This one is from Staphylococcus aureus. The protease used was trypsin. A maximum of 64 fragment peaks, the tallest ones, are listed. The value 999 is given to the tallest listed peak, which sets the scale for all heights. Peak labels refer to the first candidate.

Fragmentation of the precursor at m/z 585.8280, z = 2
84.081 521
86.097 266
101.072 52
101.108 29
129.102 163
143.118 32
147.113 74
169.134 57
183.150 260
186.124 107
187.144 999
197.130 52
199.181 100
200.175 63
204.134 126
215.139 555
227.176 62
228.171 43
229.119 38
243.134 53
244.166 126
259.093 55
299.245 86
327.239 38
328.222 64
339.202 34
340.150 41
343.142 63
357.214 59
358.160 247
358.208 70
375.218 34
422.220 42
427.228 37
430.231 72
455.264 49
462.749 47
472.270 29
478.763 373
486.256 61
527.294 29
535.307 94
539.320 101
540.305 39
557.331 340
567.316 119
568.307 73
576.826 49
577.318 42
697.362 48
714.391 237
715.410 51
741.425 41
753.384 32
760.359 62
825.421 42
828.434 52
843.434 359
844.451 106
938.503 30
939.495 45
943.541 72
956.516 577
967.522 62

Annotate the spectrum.
imm. K-NH3 = 84.081, imm. L/I = 86.097, imm. Q = 101.072, imm. K = 101.108, y1-H2O = 129.102, y1 = 147.113, y2-H2O = 186.124, a2 = 187.144, b2-H2O = 197.130, LL-CO internal = 199.181, y2 = 204.134, b2 = 215.139, LL internal = 227.176, LE internal = 243.134, b3 = 328.222, y7++ = 422.220, y4 = 430.231, y8++ = 478.763, LEQR internal = 527.294, y9++ = 535.307, b5-H2O = 567.316, precursor-H2O++ = 576.826, precursor-NH3++ = 577.318, y6-NH3 = 697.362, y6 = 714.391, b6 = 741.425, y7-H2O = 825.421, y7 = 843.434, y8-H2O = 938.503, y8-NH3 = 939.495, y8 = 956.516, b8 = 967.522

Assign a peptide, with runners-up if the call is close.
TLLEQRPEGK (99%)